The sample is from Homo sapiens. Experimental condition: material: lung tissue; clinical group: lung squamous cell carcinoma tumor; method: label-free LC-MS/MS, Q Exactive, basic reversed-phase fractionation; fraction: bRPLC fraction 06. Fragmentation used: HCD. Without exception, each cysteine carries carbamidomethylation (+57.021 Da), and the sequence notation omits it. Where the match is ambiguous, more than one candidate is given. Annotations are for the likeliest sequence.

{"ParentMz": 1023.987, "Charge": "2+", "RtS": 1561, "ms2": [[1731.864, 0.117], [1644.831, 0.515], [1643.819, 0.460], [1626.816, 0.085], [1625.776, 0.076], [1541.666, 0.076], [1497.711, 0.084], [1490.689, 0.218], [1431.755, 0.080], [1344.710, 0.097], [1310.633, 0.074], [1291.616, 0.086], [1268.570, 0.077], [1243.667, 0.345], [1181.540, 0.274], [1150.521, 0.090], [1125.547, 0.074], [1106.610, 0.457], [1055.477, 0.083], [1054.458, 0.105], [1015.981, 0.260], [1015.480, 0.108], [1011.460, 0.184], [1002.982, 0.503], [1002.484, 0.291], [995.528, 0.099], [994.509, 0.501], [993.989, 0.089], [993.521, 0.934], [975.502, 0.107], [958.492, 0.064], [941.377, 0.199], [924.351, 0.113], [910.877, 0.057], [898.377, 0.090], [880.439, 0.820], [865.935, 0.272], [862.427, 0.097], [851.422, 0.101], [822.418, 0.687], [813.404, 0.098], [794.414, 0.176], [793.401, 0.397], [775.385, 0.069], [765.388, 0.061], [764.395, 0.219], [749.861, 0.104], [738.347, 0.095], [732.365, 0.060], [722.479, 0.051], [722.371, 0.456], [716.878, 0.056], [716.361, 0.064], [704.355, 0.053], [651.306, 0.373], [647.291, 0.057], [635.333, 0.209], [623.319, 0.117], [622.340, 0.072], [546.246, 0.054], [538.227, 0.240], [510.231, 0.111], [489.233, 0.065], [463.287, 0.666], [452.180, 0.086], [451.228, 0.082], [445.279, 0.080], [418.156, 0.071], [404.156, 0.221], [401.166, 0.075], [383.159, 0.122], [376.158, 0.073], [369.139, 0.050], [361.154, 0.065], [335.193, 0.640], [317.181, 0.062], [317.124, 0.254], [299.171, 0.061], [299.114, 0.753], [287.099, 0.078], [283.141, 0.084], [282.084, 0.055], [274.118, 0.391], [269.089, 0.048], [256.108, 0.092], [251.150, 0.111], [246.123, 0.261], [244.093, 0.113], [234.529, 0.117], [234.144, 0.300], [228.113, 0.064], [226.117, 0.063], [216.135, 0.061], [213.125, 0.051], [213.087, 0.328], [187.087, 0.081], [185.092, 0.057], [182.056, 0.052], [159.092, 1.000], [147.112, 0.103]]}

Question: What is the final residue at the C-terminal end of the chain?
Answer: Lysine, written K.

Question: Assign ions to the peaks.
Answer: 147.112 (y1 +K); 234.144 (y2 +S); 335.193 (y3 +T); 463.287 (y4 +K); 635.333 (y6 +GD); 722.371 (y7 +S); 793.401 (y8 +A); 880.439 (y9 +S); 993.521 (y10 +L); 1106.610 (y11 +L); 1243.667 (y12 +H); 622.340 (y12^2); 1344.710 (y13 +T); 1431.755 (y14 +S); 1643.819 (y16 +PD); 822.418 (y16^2); 865.935 (y17^2 +S); 317.124 (b2 +[Carbamyl]-SW); 404.156 (b3 +S); 941.377 (b8); 1054.458 (b9 +L); 216.135 (y2-H2O); 317.181 (y3-H2O); 445.279 (y4-H2O); 704.355 (y7-H2O); 775.385 (y8-H2O); 862.427 (y9-H2O); 975.502 (y10-H2O); 765.388 (y15-NH3^2); 1626.816 (y16-NH3); 813.404 (y16-H2O^2); 299.114 (b2-H2O); 376.158 (a3); 1015.480 (prec-NH3^2); 185.092 (int(SP)); 213.087 (int(PD)); 246.123 (int(WS-CO)); 251.150 (int(HL)); 256.108 (int(WS-H2O)); 274.118 (int(WS)); 401.166 (int(PDST)); 538.227 (int(PDSTH)); 651.306 (int(PDSTHL)); 159.092 (immonium W); 1644.831 (y16 iso1)

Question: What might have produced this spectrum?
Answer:
  [Carbamyl]-SWSPDSTHLLSASGDKTSK: 99%

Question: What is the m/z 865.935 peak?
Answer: m/z 865.935 is labelled y17^2, which refers to the last 17 residues (SPDSTHLLSASGDKTSK), charge 2+.

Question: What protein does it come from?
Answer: WD repeat-containing protein 1 (WDR1, O75083), residues 241 to 259.

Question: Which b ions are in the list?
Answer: b2, b3, b8 and b9.